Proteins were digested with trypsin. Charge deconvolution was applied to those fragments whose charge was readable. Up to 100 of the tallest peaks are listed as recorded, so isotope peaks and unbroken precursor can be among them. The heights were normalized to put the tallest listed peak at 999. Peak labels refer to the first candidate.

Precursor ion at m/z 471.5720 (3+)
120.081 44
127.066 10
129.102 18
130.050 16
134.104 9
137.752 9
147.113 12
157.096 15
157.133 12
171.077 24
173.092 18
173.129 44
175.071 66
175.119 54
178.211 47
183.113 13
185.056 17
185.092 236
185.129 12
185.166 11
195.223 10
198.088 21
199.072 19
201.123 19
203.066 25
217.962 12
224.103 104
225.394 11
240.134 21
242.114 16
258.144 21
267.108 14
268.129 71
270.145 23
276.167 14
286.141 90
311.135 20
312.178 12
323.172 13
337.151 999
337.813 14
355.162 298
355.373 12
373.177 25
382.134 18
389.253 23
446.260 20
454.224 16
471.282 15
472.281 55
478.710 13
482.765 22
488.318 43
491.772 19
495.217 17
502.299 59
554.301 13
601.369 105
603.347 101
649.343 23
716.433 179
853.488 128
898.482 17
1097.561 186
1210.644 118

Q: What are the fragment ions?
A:
| m/z | ion |
|---|---|
| 175.119 | y1 +R |
| 276.167 | y2 +T |
| 389.253 | y3 +L |
| 488.318 | y4 +V |
| 603.347 | y5 +D |
| 716.433 | y6 +L |
| 853.488 | y7 +H |
| 491.772 | y8++ +E |
| 1097.561 | y9 +D |
| 1210.644 | y10 +L |
| 649.343 | y11++ +S |
| 203.066 | b2 +DS |
| 482.765 | y8-H2O++ |
| 185.056 | b2-H2O |
| 175.071 | a2 |
| 382.134 | internal DEH |

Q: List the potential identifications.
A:
* DSLDEHLDVLTR, 99%

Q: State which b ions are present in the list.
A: b2.